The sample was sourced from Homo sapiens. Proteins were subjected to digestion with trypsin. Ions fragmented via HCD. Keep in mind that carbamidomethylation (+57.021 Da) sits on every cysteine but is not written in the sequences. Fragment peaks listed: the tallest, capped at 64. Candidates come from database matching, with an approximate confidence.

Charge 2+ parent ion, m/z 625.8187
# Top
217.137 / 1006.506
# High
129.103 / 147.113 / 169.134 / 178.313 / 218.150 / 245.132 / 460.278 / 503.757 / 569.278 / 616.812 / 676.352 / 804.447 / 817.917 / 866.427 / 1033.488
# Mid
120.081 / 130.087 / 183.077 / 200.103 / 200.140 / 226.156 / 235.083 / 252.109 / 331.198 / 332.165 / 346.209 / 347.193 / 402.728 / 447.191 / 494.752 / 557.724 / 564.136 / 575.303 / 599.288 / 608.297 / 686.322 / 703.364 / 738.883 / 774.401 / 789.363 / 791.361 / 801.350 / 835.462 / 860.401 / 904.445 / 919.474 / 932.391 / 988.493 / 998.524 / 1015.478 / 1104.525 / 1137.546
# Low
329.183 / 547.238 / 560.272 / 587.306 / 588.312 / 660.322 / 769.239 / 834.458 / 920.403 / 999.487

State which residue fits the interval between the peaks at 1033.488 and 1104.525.
Gap of 71.037 observed, consistent with residue mass 71.037 for alanine (A).

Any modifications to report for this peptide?
None.

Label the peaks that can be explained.
y1-18 at 129.10, y1-17 at 130.09, y1 at 147.11, y2-18 at 200.14, a2 at 217.14, y2 at 218.15, b2 at 245.13, y3-18 at 329.18, b3 at 332.17, y3 at 347.19, y7^2 at 402.73, b4 at 447.19, y4 at 460.28, y9-18^2 at 494.75, y9^2 at 503.76, y10-18^2 at 560.27, y10^2 at 569.28, y5 at 575.30, p-18^2 at 616.81, y6 at 676.35, b7 at 791.36, y7 at 804.45, b8 at 904.45, y8 at 919.47, y9-18 at 988.49, y9 at 1006.51, b9-18 at 1015.48, b9 at 1033.49, b10 at 1104.53, y10 at 1137.55

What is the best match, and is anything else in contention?
LMSDKTDLEAK
Estimated confidence: 99%